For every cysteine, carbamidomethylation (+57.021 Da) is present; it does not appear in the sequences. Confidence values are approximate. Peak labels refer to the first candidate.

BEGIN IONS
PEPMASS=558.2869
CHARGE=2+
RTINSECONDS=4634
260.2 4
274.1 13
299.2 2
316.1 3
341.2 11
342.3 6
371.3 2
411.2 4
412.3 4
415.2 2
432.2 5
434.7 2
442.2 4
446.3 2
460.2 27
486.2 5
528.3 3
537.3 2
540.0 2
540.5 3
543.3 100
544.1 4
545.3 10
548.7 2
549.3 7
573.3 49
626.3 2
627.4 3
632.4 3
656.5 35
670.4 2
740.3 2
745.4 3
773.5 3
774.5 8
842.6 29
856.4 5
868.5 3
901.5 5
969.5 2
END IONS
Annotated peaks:
260.2 y2 +LK
446.3 y4 +GE
543.3 y5 +P
656.5 y6 +I
842.6 y7 +W
274.1 b3 +SGE
460.2 b4 +W
573.3 b5 +I
670.4 b6 +P
856.4 b8 +GE
969.5 b9 +L
371.3 y3-H2O
442.2 b4-H2O
432.2 a4
545.3 a5
549.3 precursor-H2O^2+
Proposed sequence: SGEWIPGELK
How sure: very strong, 99%
Calculated mass: 1114.5659 Da | Source protein: plant cystathionine gamma-synthase (AB1Y20_010489, A0AB34IQY1) | Taxon: Prymnesium parvum | Stretches of unproven order: S1-E3, G7-E8

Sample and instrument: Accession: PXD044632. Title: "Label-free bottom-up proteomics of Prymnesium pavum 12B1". Organism(s): Prymnesium parvum. The sample: strain: 12B1; material: lyophilized cell pellet; extract: tryptic peptides (urea/SDS lysate). Digestion of the proteins employed trypsin. The spectra come from Orbitrap Fusion, and fragmentation was by CID. Expect fragment mass errors of up to 0.5 m/z.